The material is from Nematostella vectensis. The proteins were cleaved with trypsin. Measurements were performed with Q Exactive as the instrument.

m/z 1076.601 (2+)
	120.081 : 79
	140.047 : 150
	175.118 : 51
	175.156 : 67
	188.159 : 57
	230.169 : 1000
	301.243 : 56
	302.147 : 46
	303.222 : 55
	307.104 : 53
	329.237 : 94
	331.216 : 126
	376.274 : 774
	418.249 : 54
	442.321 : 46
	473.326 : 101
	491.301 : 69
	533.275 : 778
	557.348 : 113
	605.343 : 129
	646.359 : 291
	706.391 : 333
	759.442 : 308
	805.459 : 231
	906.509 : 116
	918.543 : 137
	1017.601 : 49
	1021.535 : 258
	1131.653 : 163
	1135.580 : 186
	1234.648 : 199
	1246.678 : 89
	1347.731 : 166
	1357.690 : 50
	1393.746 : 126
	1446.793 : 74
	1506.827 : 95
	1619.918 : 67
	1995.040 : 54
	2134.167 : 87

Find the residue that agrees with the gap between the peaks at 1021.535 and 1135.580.
The spacing of 114.045 matches asparagine (N), whose residue mass is 114.043.

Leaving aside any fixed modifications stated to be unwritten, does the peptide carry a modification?
Yes, report a TMT 6/10/11-plex tag on the N-terminus and a TMT 6/10/11-plex tag on K15.

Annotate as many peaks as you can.
376.27 is y1, 491.30 is y2, 605.34 is y3, 706.39 is y4, 805.46 is y5, 918.54 is y6, 1017.60 is y7, 1131.65 is y8, 1246.68 is y9, 1393.75 is y10, 1506.83 is y11, 1619.92 is y12, 331.22 is b1, 418.25 is b2, 533.28 is b3, 646.36 is b4, 759.44 is b5, 906.51 is b6, 1021.54 is b7, 1135.58 is b8, 1234.65 is b9, 1347.73 is b10, 1446.79 is b11, 303.22 is a1, 120.08 is immonium F, 230.17 is tag ion

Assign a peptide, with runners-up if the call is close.
[TMT6plex]-TSDILFDNVIVTNDK[TMT6plex]
Confidence: 0.99
Not ruled out: none

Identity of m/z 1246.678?
m/z 1246.678 is y9: the last 9 residues (DNVIVTNDK), charge 1+.